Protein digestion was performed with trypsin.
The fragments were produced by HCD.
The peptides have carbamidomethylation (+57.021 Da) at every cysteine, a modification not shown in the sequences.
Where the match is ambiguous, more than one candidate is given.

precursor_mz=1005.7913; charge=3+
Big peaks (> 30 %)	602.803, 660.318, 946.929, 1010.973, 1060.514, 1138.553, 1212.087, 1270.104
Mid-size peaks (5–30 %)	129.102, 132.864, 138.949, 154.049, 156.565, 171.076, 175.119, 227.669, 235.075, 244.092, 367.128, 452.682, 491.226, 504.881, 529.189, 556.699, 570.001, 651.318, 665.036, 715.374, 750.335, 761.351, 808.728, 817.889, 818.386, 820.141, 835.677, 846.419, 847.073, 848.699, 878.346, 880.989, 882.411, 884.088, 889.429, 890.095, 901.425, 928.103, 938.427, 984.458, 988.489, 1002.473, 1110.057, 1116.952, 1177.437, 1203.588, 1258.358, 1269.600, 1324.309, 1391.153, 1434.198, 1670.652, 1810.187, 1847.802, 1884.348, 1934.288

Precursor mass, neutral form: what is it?
The m/z less the proton mass (1.00728), all multiplied by 3, is 3014.352 Da.

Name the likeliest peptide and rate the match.
SM[+15.9949]DQDFGVVKEEISDDNARLPCFNGR
Estimated confidence: 0.99

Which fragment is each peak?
{"171.076": "b2-CH4SO", "175.119": "y1", "235.075": "b2", "244.092": "int DQ", "529.189": "b5-CH4SO", "602.803": "y10++", "651.318": "y11-H2O++", "660.318": "y11++", "750.335": "y6", "761.351": "y13++", "817.889": "y14++", "818.386": "y14++ isotope", "878.346": "b8-H2O", "882.411": "y15++", "889.429": "y23+++", "938.427": "y16-NH3++", "946.929": "y16++", "984.458": "prec-CH4SO+++", "1002.473": "y17-NH3++", "1010.973": "y17++", "1060.514": "y18++", "1110.057": "y19++", "1138.553": "y20++", "1203.588": "y21-NH3++", "1212.087": "y21++", "1269.600": "y22++", "1270.104": "y22++ isotope", "1391.153": "y24++"}